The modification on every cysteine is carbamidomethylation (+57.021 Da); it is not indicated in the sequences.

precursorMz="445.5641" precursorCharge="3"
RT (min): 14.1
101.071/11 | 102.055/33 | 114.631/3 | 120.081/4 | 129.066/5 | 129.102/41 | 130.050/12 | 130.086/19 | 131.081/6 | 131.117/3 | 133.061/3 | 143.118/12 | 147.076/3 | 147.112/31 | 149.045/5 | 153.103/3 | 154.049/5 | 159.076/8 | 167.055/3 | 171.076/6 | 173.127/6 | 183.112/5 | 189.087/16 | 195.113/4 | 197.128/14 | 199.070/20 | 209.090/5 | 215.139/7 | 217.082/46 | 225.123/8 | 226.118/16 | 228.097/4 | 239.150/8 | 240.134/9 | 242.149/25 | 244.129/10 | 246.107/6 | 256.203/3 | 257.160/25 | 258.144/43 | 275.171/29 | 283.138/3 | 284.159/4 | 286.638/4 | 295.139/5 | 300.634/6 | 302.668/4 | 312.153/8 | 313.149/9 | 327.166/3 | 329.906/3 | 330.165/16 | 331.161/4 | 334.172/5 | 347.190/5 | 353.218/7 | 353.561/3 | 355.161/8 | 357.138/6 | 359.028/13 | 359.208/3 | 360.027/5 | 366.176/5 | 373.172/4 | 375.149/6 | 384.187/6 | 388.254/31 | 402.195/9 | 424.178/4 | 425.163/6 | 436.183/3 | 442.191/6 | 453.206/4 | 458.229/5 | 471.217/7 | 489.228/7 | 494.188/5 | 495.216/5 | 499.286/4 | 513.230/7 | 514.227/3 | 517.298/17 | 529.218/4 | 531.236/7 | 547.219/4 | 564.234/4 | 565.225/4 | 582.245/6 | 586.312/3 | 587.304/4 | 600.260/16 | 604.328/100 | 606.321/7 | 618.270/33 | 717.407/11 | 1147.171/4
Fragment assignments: {"147.112": "y1 +K", "275.171": "y2 +Q", "388.254": "y3 +I", "517.298": "y4 +E", "604.328": "y5 +S", "302.668": "y5++", "717.407": "y6 +I", "359.208": "y6++", "244.129": "b2 +DK", "331.161": "b3 +S", "402.195": "b4 +A", "489.228": "b5 +S", "618.270": "b6 +E", "366.176": "b7++ +I", "129.102": "y1-H2O", "130.086": "y1-NH3", "257.160": "y2-H2O", "258.144": "y2-NH3", "499.286": "y4-H2O", "586.312": "y5-H2O", "587.304": "y5-NH3", "226.118": "b2-H2O", "313.149": "b3-H2O", "384.187": "b4-H2O", "471.217": "b5-H2O", "600.260": "b6-H2O", "300.634": "b6-H2O++", "131.081": "int(SA-CO)", "159.076": "int(SA)", "189.087": "int(SE-CO)", "199.070": "int(SE-H2O)", "217.082": "int(SE)", "228.097": "int(SAS-H2O)", "242.149": "int(IQ)", "246.107": "int(SAS)", "312.153": "int(SEI-H2O)", "330.165": "int(SEI)", "375.149": "int(SASE)", "101.071": "immonium Q", "102.055": "immonium E"}
Interpretation: DKSASEISEIQK (prob. 99%)
Calculated monoisotopic mass: 1333.6725 Da | Explained intensity: 70% | Bonds covered: 10 of 11 | Organism: Salmo salar | Precursor neutral mass: 1333.670 Da

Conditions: Species: Salmo salar. Recorded for this sample: material: blood serum. The enzyme used for digestion was trypsin. Fragment spectra were generated by HCD and measured on Q Exactive.